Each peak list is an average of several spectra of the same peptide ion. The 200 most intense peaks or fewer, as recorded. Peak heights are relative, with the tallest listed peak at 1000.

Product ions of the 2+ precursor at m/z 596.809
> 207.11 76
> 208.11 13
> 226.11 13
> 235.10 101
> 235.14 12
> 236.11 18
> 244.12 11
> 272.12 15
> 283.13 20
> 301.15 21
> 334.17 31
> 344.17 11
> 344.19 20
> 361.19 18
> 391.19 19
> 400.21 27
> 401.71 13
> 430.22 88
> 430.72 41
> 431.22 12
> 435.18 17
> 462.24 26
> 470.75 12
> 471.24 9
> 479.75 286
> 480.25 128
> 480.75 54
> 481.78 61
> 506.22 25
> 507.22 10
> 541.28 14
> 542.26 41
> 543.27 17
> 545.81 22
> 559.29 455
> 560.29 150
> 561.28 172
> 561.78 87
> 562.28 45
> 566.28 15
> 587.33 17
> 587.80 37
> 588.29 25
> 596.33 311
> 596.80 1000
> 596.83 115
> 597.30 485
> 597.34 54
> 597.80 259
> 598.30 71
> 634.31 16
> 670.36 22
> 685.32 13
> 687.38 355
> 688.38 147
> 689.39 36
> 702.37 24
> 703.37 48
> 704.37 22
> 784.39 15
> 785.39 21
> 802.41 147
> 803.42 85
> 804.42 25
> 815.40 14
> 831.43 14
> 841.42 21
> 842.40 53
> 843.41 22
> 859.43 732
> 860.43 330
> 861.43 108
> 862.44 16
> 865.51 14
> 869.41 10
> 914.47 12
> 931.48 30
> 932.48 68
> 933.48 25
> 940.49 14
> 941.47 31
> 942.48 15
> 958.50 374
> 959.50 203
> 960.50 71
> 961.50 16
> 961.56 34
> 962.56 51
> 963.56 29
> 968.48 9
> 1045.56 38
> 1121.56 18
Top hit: AYVGDKPTWR, firm
Mods: none; Chemical formula: C55H81N15O15; Cleavages seen: 8 of 9; Order taken from the database: W9-R10
Peak identities: 207.11 (a2), 208.11 (a2 13C), 235.10 (b2), 236.11 (b2 13C), 244.12 (int(DK)), 272.12 (int(VGD)), 301.15 (int(GDK)), 334.17 (b3), 344.17 (y2-NH3), 344.19 (y5++), 361.19 (y2), 391.19 (b4), 400.21 (int(VGDK)), 401.71 (y6++), 430.22 (y7++), 430.72 (y7++ 13C), 431.22 (y7++ 13C2), 435.18 (int(YVGD)), 462.24 (y3), 470.75 (y8-H2O++), 471.24 (y8-H2O++ 13C), 479.75 (y8++), 480.25 (y8++ 13C), 480.75 (y8++ 13C2), 506.22 (b5), 507.22 (b5 13C), 541.28 (y4-H2O), 542.26 (y4-NH3), 543.27 (y4-NH3 13C), 559.29 (y4), 560.29 (y4 13C), 561.28 (y9++), 561.78 (y9++ 13C), 562.28 (y9++ 13C2), 587.80 (p-H2O++), 588.29 (p-H2O++ 13C), 596.80 (p++), 597.30 (p++ 13C), 597.80 (p++ 13C2), 598.30 (p++ 13C3), 634.31 (b6), 670.36 (y5-NH3), 687.38 (y5), 688.38 (y5 13C), 689.39 (y5 13C2), 784.39 (y6-H2O), 785.39 (y6-NH3), 802.41 (y6), 803.42 (y6 13C), 804.42 (y6 13C2), 841.42 (y7-H2O), 842.40 (y7-NH3), 843.41 (y7-NH3 13C), 859.43 (y7), 860.43 (y7 13C), 861.43 (y7 13C2), 862.44 (y7 13C3), 940.49 (y8-H2O), 941.47 (y8-NH3), 942.48 (y8-NH3 13C), 958.50 (y8), 959.50 (y8 13C), 960.50 (y8 13C2), 961.50 (y8 13C3), 1121.56 (y9)

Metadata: organism=Zea mays. The fragmentation method was CID.